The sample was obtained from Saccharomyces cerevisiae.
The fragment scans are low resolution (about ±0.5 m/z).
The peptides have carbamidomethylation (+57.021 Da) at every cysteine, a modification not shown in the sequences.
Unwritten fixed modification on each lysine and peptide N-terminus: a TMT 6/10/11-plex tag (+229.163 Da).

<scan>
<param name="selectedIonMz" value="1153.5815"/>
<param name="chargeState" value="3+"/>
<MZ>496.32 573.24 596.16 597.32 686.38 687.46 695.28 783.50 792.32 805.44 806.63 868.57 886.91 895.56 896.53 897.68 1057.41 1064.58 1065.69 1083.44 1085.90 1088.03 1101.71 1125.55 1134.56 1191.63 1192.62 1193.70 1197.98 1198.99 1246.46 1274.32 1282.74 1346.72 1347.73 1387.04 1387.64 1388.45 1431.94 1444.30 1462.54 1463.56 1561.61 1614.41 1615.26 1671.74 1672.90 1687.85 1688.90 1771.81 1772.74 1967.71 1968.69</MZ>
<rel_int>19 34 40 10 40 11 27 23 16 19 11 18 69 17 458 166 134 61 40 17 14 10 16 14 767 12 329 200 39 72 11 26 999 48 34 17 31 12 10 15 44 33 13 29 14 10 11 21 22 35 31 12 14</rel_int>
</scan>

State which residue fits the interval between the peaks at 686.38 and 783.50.
The difference is 97.12, which corresponds to proline (P), residue mass 97.05.

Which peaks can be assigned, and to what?
mz,ion
596.16,y5
695.28,y6 +V
1083.44,y9 +CDI
1246.46,y10 +Y
1462.54,y12 +TD
1561.61,y13 +V
1771.81,y15 +PL
886.91,y15(2+)
1057.41,y18(2+) +PPF
1197.98,y21(2+) +QPG
1387.64,y25(2+)
573.24,b3 +EVD
686.38,b4 +L
783.50,b5 +P
896.53,b6 +I
1064.58,b8 +PA
1192.62,b9 +Q
1346.72,b11 +PG
1687.85,b14 +PPF
1614.41,b27(2+)
597.32,y5 iso1
687.46,b4 iso1
897.68,b6 iso1
1065.69,b8 iso1
1193.70,b9 iso1
1347.73,b11 iso1
1463.56,y12 iso1
1688.90,b14 iso1
1772.74,y15 iso1

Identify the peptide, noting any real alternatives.
EVDLPIPAQPGPPFPLVTDYCDIVCGFGR - 99%

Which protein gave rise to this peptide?
Riboflavin kinase (FMN1, Q03778), residues 35 to 63.